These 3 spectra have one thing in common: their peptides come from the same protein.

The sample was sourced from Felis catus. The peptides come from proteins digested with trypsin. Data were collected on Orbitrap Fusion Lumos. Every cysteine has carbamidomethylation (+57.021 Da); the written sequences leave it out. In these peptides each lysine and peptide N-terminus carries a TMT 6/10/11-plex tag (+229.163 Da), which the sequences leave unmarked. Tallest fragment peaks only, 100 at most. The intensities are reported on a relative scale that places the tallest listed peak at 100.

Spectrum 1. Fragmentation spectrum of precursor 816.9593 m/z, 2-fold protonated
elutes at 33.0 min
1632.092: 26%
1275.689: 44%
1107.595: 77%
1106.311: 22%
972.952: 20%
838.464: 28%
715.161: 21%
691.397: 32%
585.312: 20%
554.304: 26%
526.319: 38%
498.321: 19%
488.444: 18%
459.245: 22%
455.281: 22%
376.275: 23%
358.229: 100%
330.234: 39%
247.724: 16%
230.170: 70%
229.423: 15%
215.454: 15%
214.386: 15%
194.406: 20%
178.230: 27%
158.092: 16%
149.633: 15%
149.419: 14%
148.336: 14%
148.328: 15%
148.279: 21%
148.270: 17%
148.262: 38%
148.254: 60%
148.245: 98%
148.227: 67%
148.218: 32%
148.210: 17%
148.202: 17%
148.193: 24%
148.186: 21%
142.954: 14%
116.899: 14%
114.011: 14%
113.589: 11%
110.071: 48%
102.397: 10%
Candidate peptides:
  QPAPATFGGSNK (confidence 99%)
Fragment annotation: 230.170 (whole tag) | 330.234 (a1) | 358.229 (b1) | 376.275 (y1) | 455.281 (b2) | 498.321 (a3) | 526.319 (b3) | 554.304 (y9++) | 691.397 (y5) | 838.464 (y6) | 1107.595 (y9) | 1275.689 (y11)

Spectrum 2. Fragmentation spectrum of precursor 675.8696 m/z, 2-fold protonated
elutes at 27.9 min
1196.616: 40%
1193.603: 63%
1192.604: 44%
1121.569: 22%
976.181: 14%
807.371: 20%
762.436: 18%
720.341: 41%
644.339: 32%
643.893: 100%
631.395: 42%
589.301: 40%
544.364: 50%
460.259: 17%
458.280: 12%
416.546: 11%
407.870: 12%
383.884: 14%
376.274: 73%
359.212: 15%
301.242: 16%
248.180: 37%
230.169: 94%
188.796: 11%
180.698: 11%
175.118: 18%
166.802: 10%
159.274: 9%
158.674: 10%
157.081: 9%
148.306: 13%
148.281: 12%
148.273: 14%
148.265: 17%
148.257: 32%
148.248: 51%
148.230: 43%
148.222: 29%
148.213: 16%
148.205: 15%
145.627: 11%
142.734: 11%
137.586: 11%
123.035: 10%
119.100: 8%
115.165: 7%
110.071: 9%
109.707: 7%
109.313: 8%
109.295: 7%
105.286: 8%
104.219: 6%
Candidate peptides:
  ETEMSPAK (confidence 99%)
Fragment annotation: 230.169 (whole tag) | 359.212 (b1) | 376.274 (y1) | 460.259 (b2) | 544.364 (y3) | 589.301 (b3) | 631.395 (y4) | 720.341 (b4) | 762.436 (y5) | 807.371 (b5)

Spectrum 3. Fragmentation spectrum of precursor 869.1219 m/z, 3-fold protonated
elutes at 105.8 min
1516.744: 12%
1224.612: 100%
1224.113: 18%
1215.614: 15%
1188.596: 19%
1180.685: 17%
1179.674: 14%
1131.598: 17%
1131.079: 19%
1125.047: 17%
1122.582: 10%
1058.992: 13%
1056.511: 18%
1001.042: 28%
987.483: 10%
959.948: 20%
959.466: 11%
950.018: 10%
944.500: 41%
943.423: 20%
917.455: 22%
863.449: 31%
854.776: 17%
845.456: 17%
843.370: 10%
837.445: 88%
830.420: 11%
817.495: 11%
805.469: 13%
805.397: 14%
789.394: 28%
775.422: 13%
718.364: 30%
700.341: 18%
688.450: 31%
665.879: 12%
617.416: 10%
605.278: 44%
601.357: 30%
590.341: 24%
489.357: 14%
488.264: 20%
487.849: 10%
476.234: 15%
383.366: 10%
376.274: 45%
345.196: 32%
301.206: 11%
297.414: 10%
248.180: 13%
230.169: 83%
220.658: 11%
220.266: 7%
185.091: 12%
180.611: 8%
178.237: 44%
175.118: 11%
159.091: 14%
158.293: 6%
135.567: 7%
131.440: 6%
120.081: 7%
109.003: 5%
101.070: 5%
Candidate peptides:
  DMEIAQTQEEVREEAQLK (confidence 99%)
Fragment annotation: 101.070 (imm(Q)) | 230.169 (whole tag) | 345.196 (b1) | 376.274 (y1) | 476.234 (b2) | 489.357 (y2) | 601.357 (y8++) | 605.278 (b3) | 617.416 (y3) | 665.879 (y9++) | 688.450 (y4) | 718.364 (b4) | 789.394 (b5) | 817.495 (y5) | 830.420 (b12++) | 863.449 (prec-NH3+++) | 917.455 (b6) | 944.500 (y14++) | 1001.042 (y15++) | 1058.992 (b16++) | 1131.079 (y17++)

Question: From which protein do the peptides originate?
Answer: Microtubule-associated protein (MAP4, A0ABI8AQJ9).